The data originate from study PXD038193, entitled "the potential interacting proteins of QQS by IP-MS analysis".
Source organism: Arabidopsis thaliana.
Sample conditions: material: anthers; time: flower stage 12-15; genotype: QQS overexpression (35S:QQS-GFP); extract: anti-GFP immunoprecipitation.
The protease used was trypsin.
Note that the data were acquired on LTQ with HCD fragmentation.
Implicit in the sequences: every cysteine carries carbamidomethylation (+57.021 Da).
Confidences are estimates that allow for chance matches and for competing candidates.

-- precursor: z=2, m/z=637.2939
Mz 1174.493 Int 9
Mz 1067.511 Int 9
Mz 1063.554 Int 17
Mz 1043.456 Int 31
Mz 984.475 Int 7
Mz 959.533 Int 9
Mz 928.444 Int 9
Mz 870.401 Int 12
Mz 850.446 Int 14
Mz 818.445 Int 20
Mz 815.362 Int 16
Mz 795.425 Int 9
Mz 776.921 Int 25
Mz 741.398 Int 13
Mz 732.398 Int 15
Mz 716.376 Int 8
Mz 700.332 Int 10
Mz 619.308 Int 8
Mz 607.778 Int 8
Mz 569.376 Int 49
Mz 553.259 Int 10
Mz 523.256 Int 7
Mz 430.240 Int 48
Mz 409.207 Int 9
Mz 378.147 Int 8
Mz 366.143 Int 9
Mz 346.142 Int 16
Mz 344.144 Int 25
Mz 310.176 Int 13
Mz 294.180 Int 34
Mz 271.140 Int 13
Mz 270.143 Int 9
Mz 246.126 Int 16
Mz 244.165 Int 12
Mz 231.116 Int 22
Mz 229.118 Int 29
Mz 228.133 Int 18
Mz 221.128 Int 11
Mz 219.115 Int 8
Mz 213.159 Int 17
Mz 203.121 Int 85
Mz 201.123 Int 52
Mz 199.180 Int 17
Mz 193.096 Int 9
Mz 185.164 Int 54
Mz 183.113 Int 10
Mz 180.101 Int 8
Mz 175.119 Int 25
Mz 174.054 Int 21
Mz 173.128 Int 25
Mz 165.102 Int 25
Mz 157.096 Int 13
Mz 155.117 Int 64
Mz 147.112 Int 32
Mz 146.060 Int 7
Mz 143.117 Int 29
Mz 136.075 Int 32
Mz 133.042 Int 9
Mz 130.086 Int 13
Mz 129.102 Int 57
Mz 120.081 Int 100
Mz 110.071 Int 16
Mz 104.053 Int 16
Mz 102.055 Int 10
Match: VMDIDFNEYK
Probability correct: 99%
Runners-up: nothing close
PTMs: none; Formula: C57H84N12O19S; Explained intensity: 37%; Backbone bonds with an ion: 8 of 9; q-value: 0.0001; Neutral mass: 1272.573 Da
Ion assignments:
147.112 y1
310.176 y2
553.259 y4
700.332 y5
815.362 y6
928.444 y7
1043.456 y8
1174.493 y9
231.116 b2
346.142 b3
129.102 y1-H2O
130.086 y1-NH3
203.121 a2
344.144 internal-DID
102.055 immonium E
104.053 immonium M
120.081 immonium F
136.075 immonium Y